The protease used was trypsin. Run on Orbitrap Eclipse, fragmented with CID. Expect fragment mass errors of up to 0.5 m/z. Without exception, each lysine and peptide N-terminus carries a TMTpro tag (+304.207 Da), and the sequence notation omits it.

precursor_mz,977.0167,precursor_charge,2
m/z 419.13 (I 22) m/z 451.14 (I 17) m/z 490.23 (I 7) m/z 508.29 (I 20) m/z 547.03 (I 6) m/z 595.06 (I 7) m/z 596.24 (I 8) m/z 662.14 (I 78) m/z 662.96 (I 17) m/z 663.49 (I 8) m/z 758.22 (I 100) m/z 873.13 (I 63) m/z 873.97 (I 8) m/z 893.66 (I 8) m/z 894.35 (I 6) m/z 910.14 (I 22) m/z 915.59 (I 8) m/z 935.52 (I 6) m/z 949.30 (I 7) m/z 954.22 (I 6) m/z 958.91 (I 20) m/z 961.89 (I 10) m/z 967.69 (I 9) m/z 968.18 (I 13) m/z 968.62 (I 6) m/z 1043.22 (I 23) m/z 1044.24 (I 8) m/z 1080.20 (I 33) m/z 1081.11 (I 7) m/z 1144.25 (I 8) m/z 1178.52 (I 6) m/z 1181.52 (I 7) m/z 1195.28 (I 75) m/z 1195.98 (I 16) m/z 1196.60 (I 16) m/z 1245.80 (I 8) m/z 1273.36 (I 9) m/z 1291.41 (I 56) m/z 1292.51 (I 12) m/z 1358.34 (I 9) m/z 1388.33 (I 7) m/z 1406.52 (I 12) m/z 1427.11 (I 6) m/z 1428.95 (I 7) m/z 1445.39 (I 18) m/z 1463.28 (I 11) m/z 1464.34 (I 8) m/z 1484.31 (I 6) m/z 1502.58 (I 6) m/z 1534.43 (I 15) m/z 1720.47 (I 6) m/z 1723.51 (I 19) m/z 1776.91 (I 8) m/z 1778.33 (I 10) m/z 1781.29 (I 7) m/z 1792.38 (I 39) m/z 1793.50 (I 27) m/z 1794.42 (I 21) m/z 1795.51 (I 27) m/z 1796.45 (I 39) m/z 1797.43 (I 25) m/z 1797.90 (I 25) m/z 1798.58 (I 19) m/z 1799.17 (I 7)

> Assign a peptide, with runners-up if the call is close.
NAGDFTAVDYSGK
Conf.: secure

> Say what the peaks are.
b1+	419.13
y1+	451.14
y2+	508.29
b3+	547.03
y3+	595.06
b4+	662.14
b4+ iso1	662.96
y4+	758.22
y5+	873.13
y5+ iso1	873.97
b6+	910.14
y6-H2O+	954.22
parent-H2O++	967.69
y7+	1043.22
y7+ iso1	1044.24
b8+	1080.20
b8+ iso1	1081.11
y8+	1144.25
b9+	1195.28
y9-H2O+	1273.36
y9+	1291.41
y9+ iso1	1292.51
b10+	1358.34
y10-H2O+	1388.33
y10+	1406.52
b11+	1445.39
y11+	1463.28
y11+ iso1	1464.34
b12-H2O+	1484.31
b12+	1502.58
y12+	1534.43

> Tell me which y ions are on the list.
y1, y2, y3, y4, y5, y7, y8, y9, y10, y11 and y12.

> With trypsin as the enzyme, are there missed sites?
None were missed.